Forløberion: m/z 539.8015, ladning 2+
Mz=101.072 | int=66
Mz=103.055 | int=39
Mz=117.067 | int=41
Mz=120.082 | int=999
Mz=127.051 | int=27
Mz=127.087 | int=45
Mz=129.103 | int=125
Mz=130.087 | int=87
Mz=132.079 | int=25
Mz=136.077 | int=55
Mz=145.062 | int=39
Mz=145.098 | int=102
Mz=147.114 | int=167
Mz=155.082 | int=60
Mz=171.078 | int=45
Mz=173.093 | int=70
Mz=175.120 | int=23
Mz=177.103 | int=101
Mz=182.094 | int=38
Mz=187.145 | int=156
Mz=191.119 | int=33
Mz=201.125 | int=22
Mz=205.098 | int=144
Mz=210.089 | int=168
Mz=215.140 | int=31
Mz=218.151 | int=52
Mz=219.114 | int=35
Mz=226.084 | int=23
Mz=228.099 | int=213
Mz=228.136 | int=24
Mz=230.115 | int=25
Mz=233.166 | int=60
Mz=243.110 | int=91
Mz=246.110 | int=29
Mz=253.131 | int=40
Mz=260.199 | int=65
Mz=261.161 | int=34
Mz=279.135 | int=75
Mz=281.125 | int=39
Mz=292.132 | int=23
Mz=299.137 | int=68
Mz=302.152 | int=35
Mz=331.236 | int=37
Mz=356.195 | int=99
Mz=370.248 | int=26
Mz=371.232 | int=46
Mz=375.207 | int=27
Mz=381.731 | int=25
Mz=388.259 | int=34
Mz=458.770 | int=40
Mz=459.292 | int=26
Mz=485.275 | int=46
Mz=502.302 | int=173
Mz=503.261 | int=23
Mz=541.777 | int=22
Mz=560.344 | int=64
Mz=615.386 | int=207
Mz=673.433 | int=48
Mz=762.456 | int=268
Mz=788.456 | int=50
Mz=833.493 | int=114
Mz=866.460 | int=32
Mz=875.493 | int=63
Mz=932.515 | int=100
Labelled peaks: y1 at 147.114; y2 at 260.199; y3 at 388.259; y4 at 502.302; y5 at 615.386; y6 at 762.456; y6++ at 381.731; y7 at 833.493; b2 at 145.062; b3 at 246.110; y1-H2O at 129.103; y1-NH3 at 130.087; y3-H2O at 370.248; y3-NH3 at 371.232; y4-NH3 at 485.275; y8-H2O++ at 458.770; b2-H2O at 127.051; b3-H2O at 228.099; b4-H2O at 299.137; a2 at 117.067; int(TA-CO) at 145.098; int(TA-H2O) at 155.082; int(TA) at 173.093; int(AF-CO) at 191.119; int(AF) at 219.114; int(LN) at 228.136; int(FL-CO) at 233.166; int(NQ) at 243.110; int(FL) at 261.161; int(LNQ) at 356.195; int(FLN) at 375.207; int(FLNQ) at 503.261; imm. Q at 101.072; imm. F at 120.082
Potential peptides:
  GSTAFLNQLK	confident
Theoretical neutral mass: 1077.5819 Da
Intensity explained: 68%
Backbone bonds with an ion: 8 of 9
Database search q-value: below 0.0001
From protein: Acyl-coenzyme A oxidase (POX1-3, Q5AJD9)
Protein's organism: Candida albicans
Neutral mass: 1077.588 Da
Order not fixed by the main ion series: G1-S2
Looks chimeric with: FGSDLTQLAK [z=2] - b2 at 205.098; y2 at 218.151; b3 at 292.132; y3 at 331.236; y5 at 560.344; y6 at 673.433; y7 at 788.456; y8 at 875.493; y9 at 932.515

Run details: The origin of the sample is Candida albicans. Sample conditions: material: isolated mitochondria; extract: FASP trypsin digest. Proteins were cut into peptides with trypsin. Spectra were acquired by HCD fragmentation; the instrument was LTQ Orbitrap Elite.